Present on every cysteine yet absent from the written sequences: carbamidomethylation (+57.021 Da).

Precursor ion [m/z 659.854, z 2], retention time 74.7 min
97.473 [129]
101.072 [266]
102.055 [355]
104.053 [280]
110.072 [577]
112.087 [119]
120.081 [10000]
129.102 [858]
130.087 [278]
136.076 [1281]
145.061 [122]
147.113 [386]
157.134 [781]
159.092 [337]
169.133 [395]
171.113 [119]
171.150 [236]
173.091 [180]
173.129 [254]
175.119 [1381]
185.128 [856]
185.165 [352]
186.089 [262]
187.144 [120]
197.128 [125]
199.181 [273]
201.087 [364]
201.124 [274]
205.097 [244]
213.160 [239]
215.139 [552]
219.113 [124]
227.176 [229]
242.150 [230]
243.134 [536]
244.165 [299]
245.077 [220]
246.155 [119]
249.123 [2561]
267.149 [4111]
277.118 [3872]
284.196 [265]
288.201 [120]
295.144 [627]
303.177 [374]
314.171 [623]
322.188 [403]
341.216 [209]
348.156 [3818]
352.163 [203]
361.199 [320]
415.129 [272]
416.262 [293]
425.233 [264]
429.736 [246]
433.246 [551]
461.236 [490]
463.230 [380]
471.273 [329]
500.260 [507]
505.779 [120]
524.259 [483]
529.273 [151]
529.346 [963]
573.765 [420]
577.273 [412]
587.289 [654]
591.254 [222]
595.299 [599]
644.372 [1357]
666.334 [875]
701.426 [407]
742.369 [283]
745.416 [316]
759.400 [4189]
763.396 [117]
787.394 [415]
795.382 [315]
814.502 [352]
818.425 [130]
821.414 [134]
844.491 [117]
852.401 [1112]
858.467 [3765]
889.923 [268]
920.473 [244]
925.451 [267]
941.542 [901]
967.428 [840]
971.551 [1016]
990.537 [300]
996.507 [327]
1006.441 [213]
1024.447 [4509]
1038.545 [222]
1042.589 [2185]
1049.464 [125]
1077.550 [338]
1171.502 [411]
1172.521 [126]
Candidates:
* FEALVDDLIQR - 99%
Mods: none | Molecular formula: C59H95N15O19 | Explained intensity: 57% | Observed mass: 1317.693 Da | Order taken from the database: F1-E2
Ions assigned: 101.07 is imm Q; 102.06 is imm E; 112.09 is imm R-NH3; 120.08 is imm F; 157.13 is int. AL-CO; 173.09 is int. EA-CO; 175.12 is y1+; 185.13 is int. AL; 185.17 is int. LV-CO; 199.18 is int. LI-CO; 201.09 is int. EA; 213.16 is int. LV; 227.18 is int. LI; 242.15 is int. IQ; 249.12 is a2+; 277.12 is b2+; 284.20 is int. ALV; 303.18 is y2+; 314.17 is int. EAL; 348.16 is b3+; 416.26 is y3+; 429.74 is y7++; 433.25 is a4+; 461.24 is b4+; 529.35 is y4+; 644.37 is y5+; 742.37 is y6-NH3+; 759.40 is y6+; 858.47 is y7+; 971.55 is y8+; 1042.59 is y9+

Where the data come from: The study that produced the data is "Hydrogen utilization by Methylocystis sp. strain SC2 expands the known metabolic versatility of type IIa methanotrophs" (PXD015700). Organism: Methylocystis hydrogenophila. Sample details: strain: SC2; material: cells. Digest: trypsin. Note that the instrument was Q Exactive.